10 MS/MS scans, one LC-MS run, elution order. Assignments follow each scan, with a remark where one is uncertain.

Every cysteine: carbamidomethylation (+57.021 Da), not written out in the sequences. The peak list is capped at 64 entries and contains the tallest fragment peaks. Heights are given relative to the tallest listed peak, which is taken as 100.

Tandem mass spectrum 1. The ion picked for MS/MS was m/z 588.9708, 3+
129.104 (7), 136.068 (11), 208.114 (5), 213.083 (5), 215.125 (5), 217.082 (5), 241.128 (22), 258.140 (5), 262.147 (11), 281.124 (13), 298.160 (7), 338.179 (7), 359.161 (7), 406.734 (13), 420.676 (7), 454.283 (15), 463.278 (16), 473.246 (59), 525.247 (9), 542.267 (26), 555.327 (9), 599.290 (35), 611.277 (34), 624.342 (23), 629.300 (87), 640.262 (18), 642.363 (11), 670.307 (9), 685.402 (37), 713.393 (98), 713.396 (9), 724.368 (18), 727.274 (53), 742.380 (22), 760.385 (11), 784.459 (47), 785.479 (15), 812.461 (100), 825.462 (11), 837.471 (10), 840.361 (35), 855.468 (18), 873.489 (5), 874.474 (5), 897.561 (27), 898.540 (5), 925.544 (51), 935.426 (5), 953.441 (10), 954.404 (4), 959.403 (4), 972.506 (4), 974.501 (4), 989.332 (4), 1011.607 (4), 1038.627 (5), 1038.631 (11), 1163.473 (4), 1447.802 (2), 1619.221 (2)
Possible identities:
  TRPVTSAVLLSS(+79.97)PNSR: 0.98
Chemical formula: C71H126N23O27P
Measured neutral mass: 1763.891 Da
Peak annotations: 262.147 = y2, 473.246 = y4, 727.274 = y6, 840.361 = y7, 420.676 = y7^2, 953.441 = y8, 454.283 = b4, 555.327 = b5, 642.363 = b6, 713.393 = b7, 812.461 = b8, 406.734 = b8^2, 925.544 = b9, 463.278 = b9^2, 1038.631 = b10, 359.161 = y3-17, 542.267 = y5-98, 629.300 = y6-98, 742.380 = y7-98, 855.468 = y8-98, 935.426 = y8-18, 241.128 = b2-17, 338.179 = b3-17, 624.342 = b6-18, 685.402 = a7

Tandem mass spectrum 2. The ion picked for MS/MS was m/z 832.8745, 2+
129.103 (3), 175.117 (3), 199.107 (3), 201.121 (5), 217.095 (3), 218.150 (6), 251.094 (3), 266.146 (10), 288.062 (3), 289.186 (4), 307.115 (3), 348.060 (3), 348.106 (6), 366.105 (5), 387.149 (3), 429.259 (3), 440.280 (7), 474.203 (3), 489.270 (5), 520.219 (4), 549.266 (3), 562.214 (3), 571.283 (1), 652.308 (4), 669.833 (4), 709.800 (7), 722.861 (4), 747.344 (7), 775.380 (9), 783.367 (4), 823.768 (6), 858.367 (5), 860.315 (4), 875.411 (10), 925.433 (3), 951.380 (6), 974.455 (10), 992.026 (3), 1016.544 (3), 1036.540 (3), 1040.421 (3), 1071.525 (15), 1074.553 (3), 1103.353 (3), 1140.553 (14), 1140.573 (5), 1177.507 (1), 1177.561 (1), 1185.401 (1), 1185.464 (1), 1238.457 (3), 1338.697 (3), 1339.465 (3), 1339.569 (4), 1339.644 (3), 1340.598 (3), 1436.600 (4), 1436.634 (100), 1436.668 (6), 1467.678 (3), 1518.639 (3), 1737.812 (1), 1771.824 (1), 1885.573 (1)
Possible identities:
  DIPTS(+79.97)PVQEEAEAAK: 0.95
Chemical formula: C67H110N17O30P
Measured neutral mass: 1663.734 Da
Peak annotations: 218.150 = y2, 289.186 = y3, 489.270 = y5, 747.344 = y7, 875.411 = y8, 1071.525 = y10, 1339.569 = y12, 1436.634 = y13, 1518.639 = b14, 129.103 = y1-18, 858.367 = y8-17, 1140.553 = y11-98, 669.833 = y13-98^2, 709.800 = y13-18^2, 201.121 = a2, 199.107 = internal PT, 366.105 = internal PTS(+79.97), 387.149 = internal QEE

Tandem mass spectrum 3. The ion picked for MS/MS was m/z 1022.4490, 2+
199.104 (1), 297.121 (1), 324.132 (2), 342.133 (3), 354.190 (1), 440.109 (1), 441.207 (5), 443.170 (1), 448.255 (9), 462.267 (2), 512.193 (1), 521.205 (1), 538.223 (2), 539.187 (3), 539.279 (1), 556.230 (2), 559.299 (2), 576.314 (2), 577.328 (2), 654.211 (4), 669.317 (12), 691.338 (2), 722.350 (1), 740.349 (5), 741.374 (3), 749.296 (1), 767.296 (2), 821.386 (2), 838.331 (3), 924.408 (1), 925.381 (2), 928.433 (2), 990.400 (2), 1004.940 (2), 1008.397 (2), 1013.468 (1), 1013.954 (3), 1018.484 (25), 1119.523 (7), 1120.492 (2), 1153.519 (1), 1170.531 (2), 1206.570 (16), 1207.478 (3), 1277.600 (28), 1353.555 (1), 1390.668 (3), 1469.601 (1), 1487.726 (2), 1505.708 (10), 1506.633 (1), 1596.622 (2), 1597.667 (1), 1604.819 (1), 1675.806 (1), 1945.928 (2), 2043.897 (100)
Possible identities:
  S(+79.97)NSAVDIASTPTEDQPGFK: 0.70
  SNS(+79.97)AVDIASTPTEDQPGFK: 0.25
Too few site-determining ions to place the modification firmly.
Measured neutral mass: 2042.883 Da
Peak annotations, taking the likeliest candidate: 448.255 = y4, 576.314 = y5, 691.338 = y6, 1018.484 = y9, 1119.523 = y10, 1206.570 = y11, 1277.600 = y12, 1390.668 = y13, 1505.708 = y14, 1675.806 = y16, 539.187 = b5, 654.211 = b6, 767.296 = b7, 838.331 = b8, 1353.555 = b13, 1596.622 = b15, 441.207 = b5-98, 556.230 = b6-98, 669.317 = b7-98, 749.296 = b7-18, 740.349 = b8-98, 928.433 = b10-98, 1008.397 = b10-18, 1207.478 = b12-17, 2043.897 = precursor

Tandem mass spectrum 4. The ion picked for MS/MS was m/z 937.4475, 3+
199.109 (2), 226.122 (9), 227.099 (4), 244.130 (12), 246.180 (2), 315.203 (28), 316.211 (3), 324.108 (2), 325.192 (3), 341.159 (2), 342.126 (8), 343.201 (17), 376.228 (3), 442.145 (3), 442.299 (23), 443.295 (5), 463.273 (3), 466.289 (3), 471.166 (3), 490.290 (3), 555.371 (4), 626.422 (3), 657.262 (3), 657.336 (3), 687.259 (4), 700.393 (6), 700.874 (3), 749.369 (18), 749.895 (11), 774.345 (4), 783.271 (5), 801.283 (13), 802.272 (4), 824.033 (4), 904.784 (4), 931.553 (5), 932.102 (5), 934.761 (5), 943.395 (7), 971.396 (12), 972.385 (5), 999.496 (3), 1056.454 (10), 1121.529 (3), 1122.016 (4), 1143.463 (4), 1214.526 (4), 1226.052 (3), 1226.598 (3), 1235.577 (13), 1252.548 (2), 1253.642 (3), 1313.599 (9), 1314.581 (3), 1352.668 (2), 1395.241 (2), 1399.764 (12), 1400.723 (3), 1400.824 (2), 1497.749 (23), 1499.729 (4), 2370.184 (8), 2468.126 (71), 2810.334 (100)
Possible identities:
  VSGVPEDESQDAVPSSQS(+79.97)PAHAIPVVK: 0.70
  VSGVPEDESQDAVPSS(+79.97)QSPAHAIPVVK: 0.20
Too few site-determining ions to place the modification firmly.
Measured neutral mass: 2809.321 Da
Peak annotations, taking the likeliest candidate: 246.180 = y2, 442.299 = y4, 626.422 = y6, 466.289 = y9^2, 657.336 = y12^2, 1497.749 = y14, 749.369 = y14^2, 999.496 = y19^2, 1121.529 = y21^2, 2468.126 = y23, 244.130 = b3, 343.201 = b4, 1143.463 = b11, 1214.526 = b12, 1313.599 = b13, 1399.764 = y14-98, 700.393 = y14-98^2, 2370.184 = y23-98, 1226.052 = y23-17^2, 226.122 = b3-18, 325.192 = b4-18, 315.203 = a4, 904.784 = precursor-98^3, 2810.334 = precursor

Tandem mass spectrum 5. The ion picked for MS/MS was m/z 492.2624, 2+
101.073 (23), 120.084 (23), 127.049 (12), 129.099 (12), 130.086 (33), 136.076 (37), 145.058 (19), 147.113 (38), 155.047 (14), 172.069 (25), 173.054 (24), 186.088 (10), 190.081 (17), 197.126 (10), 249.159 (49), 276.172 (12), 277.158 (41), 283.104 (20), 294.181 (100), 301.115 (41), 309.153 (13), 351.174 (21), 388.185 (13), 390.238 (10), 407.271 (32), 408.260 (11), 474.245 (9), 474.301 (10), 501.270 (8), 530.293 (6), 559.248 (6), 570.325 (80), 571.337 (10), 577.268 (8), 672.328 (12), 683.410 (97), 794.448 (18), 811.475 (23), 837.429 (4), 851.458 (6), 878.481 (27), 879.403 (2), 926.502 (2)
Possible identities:
  DGQLYLFK: 0.99
Chemical formula: C47H70N10O13
Measured neutral mass: 982.510 Da
Peak annotations: 147.113 = y1, 294.181 = y2, 407.271 = y3, 570.325 = y4, 683.410 = y5, 811.475 = y6, 173.054 = b2, 301.115 = b3, 577.268 = b5, 837.429 = b7, 130.086 = y1-17, 276.172 = y2-18, 277.158 = y2-17, 390.238 = y3-17, 794.448 = y6-17, 851.458 = y7-17, 155.047 = b2-18, 283.104 = b3-18, 559.248 = b5-18, 672.328 = b6-18, 145.058 = a2, 186.088 = internal GQ, 120.084 = F immonium, 136.076 = Y immonium

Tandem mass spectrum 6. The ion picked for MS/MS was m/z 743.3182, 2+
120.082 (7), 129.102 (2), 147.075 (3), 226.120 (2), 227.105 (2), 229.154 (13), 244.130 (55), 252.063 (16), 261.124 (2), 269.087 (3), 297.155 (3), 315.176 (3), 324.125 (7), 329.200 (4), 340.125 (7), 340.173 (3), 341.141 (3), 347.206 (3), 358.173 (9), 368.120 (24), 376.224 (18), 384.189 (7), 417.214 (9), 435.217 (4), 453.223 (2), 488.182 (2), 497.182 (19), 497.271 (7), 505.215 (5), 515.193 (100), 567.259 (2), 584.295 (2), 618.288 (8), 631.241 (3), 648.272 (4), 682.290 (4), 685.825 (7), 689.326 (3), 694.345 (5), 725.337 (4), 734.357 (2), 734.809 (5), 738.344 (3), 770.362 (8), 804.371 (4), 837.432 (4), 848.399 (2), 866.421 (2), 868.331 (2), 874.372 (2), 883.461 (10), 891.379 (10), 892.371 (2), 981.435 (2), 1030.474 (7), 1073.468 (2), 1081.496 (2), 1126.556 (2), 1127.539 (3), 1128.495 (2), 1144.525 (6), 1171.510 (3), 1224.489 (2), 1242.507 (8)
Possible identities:
  NSLS(+79.97)LSDALM(+15.99)NPQ: 0.75
  NS(+79.97)LSLSDALM(+15.99)NPQ: 0.20
Too few site-determining ions to place the modification firmly.
Measured neutral mass: 1484.622 Da
Peak annotations, taking the likeliest candidate: 147.075 = y1, 244.130 = y2, 358.173 = y3, 505.215 = y4, 618.288 = y5, 689.326 = y6, 804.371 = y7, 891.379 = y8, 682.290 = b6, 868.331 = b8, 981.435 = b9, 1242.507 = b11, 226.120 = y2-18, 227.105 = y2-17, 341.141 = y3-17, 488.182 = y4-17, 874.372 = y8-17, 297.155 = b3-18, 384.189 = b4-98, 497.271 = b5-98, 584.295 = b6-98, 770.362 = b8-98, 883.461 = b9-98, 1030.474 = b10-98, 1144.525 = b11-98, 1224.489 = b11-18, 734.809 = precursor-17^2, 368.120 = internal SLS(+79.97)

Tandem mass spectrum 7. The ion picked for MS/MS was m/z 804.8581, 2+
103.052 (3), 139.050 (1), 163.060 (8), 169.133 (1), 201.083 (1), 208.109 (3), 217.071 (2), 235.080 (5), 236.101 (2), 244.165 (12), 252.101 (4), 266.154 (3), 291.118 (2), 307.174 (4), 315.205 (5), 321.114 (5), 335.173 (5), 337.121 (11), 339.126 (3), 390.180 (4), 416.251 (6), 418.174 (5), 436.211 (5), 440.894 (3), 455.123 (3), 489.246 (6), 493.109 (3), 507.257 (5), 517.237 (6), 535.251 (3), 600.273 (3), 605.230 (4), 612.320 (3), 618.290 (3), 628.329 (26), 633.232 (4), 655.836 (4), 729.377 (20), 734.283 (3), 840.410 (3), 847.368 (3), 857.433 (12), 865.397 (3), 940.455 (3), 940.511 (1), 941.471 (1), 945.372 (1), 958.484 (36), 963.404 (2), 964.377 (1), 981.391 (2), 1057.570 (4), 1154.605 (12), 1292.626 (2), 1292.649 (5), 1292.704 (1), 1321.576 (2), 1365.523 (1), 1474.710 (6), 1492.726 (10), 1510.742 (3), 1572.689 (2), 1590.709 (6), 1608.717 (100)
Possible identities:
  EASS(+79.97)PVTQTPDTAPK: 0.98
Chemical formula: C64H106N17O29P
Measured neutral mass: 1607.702 Da
Peak annotations: 244.165 = y2, 315.205 = y3, 416.251 = y4, 628.329 = y6, 729.377 = y7, 857.433 = y8, 958.484 = y9, 1057.570 = y10, 1154.605 = y11, 201.083 = b2, 455.123 = b4, 981.391 = b9, 840.410 = y8-17, 941.471 = y9-17, 612.320 = y12-98^2, 655.836 = y13-98^2, 633.232 = b6-18, 734.283 = b7-18, 964.377 = b9-17, 1608.717 = precursor

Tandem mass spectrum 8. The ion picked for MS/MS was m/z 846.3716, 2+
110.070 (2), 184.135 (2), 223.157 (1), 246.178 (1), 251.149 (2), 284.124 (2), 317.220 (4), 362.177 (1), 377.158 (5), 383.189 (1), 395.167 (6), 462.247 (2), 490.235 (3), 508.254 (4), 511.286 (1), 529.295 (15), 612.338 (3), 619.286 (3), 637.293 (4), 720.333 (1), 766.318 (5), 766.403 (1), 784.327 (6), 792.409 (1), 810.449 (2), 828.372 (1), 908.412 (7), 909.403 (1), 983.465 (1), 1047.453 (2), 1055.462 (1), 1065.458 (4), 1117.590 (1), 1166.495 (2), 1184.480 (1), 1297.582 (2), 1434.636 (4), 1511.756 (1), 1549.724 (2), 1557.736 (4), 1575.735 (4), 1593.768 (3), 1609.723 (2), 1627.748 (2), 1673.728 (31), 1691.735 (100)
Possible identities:
  EQHLEM(+15.99)PTT(+79.97)PDAVK: 0.90
  EQHLEM(+15.99)PT(+79.97)TPDAVK: 0.05
Too few site-determining ions to place the modification firmly.
Chemical formula: C68H111N18O28PS
Measured neutral mass: 1690.729 Da
Peak annotations, taking the likeliest candidate: 246.178 = y2, 317.220 = y3, 529.295 = y5, 908.412 = y8, 1055.462 = y9, 1184.480 = y10, 1297.582 = y11, 1434.636 = y12, 395.167 = b3, 508.254 = b4, 637.293 = b5, 784.327 = b6, 511.286 = y5-18, 612.338 = y6-98, 810.449 = y8-98, 1166.495 = y10-18, 377.158 = b3-18, 490.235 = b4-18, 619.286 = b5-18, 720.333 = b6-64, 766.318 = b6-18, 1065.458 = b9-98, 1691.735 = precursor, 284.124 = internal PDA, 110.070 = H immonium

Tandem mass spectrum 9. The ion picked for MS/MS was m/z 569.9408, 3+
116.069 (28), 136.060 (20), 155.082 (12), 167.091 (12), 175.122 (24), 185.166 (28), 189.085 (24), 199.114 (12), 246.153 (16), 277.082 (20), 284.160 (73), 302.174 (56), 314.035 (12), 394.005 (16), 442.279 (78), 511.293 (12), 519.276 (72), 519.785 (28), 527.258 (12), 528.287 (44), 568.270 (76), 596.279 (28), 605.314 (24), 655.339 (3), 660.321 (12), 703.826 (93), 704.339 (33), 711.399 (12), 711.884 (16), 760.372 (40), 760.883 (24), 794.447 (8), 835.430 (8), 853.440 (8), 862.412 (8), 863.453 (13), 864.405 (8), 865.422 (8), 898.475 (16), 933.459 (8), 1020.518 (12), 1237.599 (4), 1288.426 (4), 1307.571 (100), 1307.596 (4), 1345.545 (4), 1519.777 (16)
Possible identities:
  STLVGDPEGSRS(+79.97)PVAR: 0.90
  STLVGDPEGS(+79.97)RSPVAR: 0.05
Too few site-determining ions to place the modification firmly.
Chemical formula: C67H115N22O28P
Measured neutral mass: 1706.801 Da
Peak annotations, taking the likeliest candidate: 175.122 = y1, 246.153 = y2, 442.279 = y4, 568.270 = y10^2, 1307.571 = y12, 703.826 = y13^2, 760.372 = y14^2, 189.085 = b2, 302.174 = b3, 511.293 = y5-98, 519.276 = y10-98^2, 605.314 = y12-98^2, 284.160 = b3-18, 527.258 = internal PEGSR

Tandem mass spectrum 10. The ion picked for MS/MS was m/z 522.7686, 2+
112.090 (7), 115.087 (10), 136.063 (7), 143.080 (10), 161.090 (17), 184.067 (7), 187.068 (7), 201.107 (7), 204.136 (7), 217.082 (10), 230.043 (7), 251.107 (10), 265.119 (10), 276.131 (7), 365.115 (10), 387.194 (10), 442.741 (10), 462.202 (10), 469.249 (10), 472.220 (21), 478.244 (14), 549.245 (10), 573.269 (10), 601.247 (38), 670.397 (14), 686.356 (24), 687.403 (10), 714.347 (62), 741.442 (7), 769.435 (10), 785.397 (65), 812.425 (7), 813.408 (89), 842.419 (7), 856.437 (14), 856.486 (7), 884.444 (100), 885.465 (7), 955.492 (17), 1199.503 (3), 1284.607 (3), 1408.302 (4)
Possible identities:
  DAEREIVAAA: 0.99
Chemical formula: C43H73N13O17
Measured neutral mass: 1043.523 Da
Peak annotations: 161.090 = y2, 187.068 = b2, 472.220 = b4, 601.247 = b5, 714.347 = b6, 813.408 = b7, 884.444 = b8, 955.492 = b9, 478.244 = b9^2, 143.080 = y2-18, 469.249 = b9-18^2

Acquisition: The study looks for phosphoproteins that act downstream of SnRK2 protein kinases in abscisic acid (ABA) signalling in the moss Physcomitrella patens. Phosphoproteomes of a SnRK2 quadruple knockout mutant were measured by label-free LC-MS/MS, presumably alongside wild type. Sample details: organism: Physcomitrella patens. Protease used: trypsin. The instrument was TripleTOF 5600.